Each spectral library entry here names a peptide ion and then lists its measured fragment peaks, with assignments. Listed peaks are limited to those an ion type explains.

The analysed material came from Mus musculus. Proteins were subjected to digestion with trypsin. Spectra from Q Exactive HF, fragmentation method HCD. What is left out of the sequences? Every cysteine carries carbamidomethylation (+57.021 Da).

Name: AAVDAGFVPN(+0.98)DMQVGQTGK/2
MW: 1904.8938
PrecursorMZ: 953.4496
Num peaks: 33
120.08 17 imm(F)
129.10 25 y1-H2O+
130.09 12 y1-NH3+
143.08 4 b2+
147.11 20 y1+
187.07 3 internal DA
197.13 8 internal VP
204.13 3 y2+
213.09 4 internal PN(+0.98)
242.15 4 b3+
244.09 9 internal DAG
276.13 10 internal AGF
286.14 4 internal AVD
305.18 7 y3+
328.11 6 internal PN(+0.98)D
357.18 11 b4+
375.20 3 internal AGFV
391.16 10 internal DAGF
485.23 4 b6+
490.27 20 y5+
588.26 9 y11++
589.34 12 y6+
604.31 9 a7+
614.29 9 b7-H2O+
632.30 18 b7+
686.28 14 internal PN(+0.98)DMQV
848.43 12 y8+
963.45 17 y9+
1078.49 15 y10+
1157.52 12 y11-H2O+
1175.53 100 y11+
1274.60 8 y12+
1478.69 3 y14+
P(correct): 99%

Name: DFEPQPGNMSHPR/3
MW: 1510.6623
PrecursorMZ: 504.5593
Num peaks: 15
120.08 42 imm(F)
158.09 5 y1-NH3+
175.12 24 y1+
235.11 100 a2+
263.10 18 b2+
269.12 8 internal PGN
272.17 26 y2+
409.23 5 y3+
448.21 18 y8++
496.26 9 y4+
624.26 5 internal PGNMSH
627.31 6 y5+
741.34 5 y6+
798.36 14 y7+
895.42 66 y8+
P(correct): 99%

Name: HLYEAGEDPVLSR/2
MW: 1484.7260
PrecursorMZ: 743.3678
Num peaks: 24
136.08 14 imm(Y)
158.09 4 y1-NH3+
175.12 25 y1+
185.09 5 internal DP-CO
213.09 6 internal DP
223.15 84 a2+
245.13 4 y2-NH3+
249.16 11 internal LY-CO
251.15 88 b2+
262.15 3 y2+
277.15 7 internal LY
396.20 29 b3-H2O+
414.21 10 b3+
543.26 9 b4+
554.33 3 y5-NH3+
571.36 100 y5+
614.29 4 b5+
686.38 6 y6+
872.45 15 y8+
915.38 8 b8+
943.48 19 y9+
1072.52 19 y10+
1235.59 71 y11+
1348.67 17 y12+
P(correct): 99%